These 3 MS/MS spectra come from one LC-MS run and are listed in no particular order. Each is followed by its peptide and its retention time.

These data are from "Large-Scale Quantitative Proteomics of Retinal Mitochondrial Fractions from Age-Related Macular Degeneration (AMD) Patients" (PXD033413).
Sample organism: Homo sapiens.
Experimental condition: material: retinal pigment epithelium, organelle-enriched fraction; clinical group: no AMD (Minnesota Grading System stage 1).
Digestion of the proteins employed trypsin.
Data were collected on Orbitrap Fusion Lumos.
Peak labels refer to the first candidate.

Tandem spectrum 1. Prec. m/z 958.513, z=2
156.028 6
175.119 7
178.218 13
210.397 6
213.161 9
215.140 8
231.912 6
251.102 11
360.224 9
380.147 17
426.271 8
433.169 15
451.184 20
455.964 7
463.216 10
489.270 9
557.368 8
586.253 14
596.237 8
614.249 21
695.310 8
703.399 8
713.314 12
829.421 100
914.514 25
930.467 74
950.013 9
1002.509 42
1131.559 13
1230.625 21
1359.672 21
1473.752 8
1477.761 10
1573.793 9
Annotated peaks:
y3	360.224
b4-H2O	426.271
y4	489.270
b5	557.368
y6	703.399
b8	914.514
p-NH3^2+	950.013
y9	1002.509
y10	1131.559
y11	1230.625
y12	1359.672
y14	1573.793
Best hit: KTITLEVEPSDTIENVK
Reliability: 99%
Eluted at 66.0 min

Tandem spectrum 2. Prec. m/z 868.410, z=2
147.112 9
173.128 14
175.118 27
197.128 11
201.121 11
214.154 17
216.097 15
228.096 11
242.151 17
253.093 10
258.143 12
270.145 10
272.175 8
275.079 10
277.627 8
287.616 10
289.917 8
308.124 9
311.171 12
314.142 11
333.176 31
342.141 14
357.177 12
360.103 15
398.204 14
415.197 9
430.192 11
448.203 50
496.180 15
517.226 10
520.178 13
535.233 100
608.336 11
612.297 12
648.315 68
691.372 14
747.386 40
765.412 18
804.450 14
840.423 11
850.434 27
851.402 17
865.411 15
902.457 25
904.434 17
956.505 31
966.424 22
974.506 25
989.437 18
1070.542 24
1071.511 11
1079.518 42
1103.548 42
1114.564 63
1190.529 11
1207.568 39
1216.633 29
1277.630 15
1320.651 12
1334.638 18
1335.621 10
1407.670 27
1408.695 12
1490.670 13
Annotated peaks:
y1	147.112
b3-H2O	228.096
y2-H2O	258.143
y3	333.176
b4-H2O	342.141
internal LEN	357.177
y4-H2O	430.192
y4	448.203
y5-H2O	517.226
b5	520.178
y5	535.233
y6	648.315
y7	747.386
y9-H2O	956.505
y9	974.506
b9	989.437
y10	1103.548
y11	1216.633
Best hit: SGTNC(cam)LENLVISN(deam)GEK
Reliability: 99%
Eluted at 75.3 min

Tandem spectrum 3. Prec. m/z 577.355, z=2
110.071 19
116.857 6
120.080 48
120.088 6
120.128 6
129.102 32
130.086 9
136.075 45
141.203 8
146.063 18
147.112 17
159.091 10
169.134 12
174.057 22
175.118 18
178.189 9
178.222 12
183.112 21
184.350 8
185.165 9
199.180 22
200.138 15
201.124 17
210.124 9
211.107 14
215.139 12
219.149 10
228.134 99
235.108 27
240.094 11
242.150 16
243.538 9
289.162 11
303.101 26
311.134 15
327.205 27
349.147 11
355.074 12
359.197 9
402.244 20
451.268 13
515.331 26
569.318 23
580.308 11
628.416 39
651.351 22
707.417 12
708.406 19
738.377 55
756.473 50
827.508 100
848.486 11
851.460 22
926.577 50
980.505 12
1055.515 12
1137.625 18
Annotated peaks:
y1	175.118
a2	200.138
b2-H2O	210.124
b2-NH3	211.107
b2	228.134
y2	289.162
b3	327.205
y3	402.244
y4	515.331
y5	628.416
y6	756.473
y7	827.508
y8	926.577
Best hit: LNVAQLLLNR
Reliability: 99%
Eluted at 112.4 min